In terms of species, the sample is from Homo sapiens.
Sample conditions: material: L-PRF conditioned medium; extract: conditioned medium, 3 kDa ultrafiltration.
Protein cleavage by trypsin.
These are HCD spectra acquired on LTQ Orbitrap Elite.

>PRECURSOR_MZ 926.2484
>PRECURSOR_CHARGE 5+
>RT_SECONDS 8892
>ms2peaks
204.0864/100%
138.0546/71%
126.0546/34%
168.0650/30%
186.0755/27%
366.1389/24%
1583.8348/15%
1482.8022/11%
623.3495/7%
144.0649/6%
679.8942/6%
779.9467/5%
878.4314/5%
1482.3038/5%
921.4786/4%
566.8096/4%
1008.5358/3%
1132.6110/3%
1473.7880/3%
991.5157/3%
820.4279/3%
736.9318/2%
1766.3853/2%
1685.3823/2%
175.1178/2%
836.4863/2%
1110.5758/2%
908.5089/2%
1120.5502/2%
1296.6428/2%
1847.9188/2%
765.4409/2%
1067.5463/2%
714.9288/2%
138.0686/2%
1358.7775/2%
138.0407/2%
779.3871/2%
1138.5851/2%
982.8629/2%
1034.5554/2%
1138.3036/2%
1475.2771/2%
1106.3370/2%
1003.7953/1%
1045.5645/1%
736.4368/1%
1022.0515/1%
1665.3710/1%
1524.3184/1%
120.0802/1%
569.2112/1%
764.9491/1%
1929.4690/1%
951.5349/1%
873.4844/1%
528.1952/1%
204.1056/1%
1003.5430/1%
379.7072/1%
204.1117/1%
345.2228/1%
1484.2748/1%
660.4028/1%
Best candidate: LSLHRPALEDLLLGSEAN(HexNAc5Hex4)LTC(cam)TLTGLR
Estimated probability: 90%
Alternatives: none
Mods: an N-glycan of composition HexNAc5Hex4 on N18 and carbamidomethylation on C21
Elemental formula: C192H324N42O86S
Theoretical neutral mass: 4626.1992 Da
Intensity explained: 77%
Bonds covered: 12 of 26
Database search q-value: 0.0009
Neutral mass: 4626.206 Da
Order not shown by the fragments: L1-D10, S15-A17, T22-T24, G25-L26
Peak labels: y1+ at 175.1178 | y3+ at 345.2228 | y6+ at 660.4028 | y7+ at 820.4279 | y8+ at 921.4786 | y9+ at 1034.5554 | b10+ at 1132.6110 | b10++ at 566.8096 | b11++ at 623.3495 | b12+ at 1358.7775 | b12++ at 679.8942 | b13++ at 736.4368 | b14++ at 764.9491 | b17++ at 908.5089 | b19++ at 1022.0515 | ox HexNAc fragment at 138.0546 | ox HexNAc fragment at 144.0649 | ox HexNAc-2H2O at 168.0650 | ox HexNAc-H2O at 186.0755 | ox HexNAc at 204.0864 | ox HexHexNAc at 366.1389 | ox Hex2HexNAc at 528.1952 | Y0++ at 1482.3038 | Y1++ at 1583.8348 | Y2++ at 1685.3823 | Y3++ at 1766.3853 | b13++ isotope at 736.9318 | Y0++ isotope at 1482.8022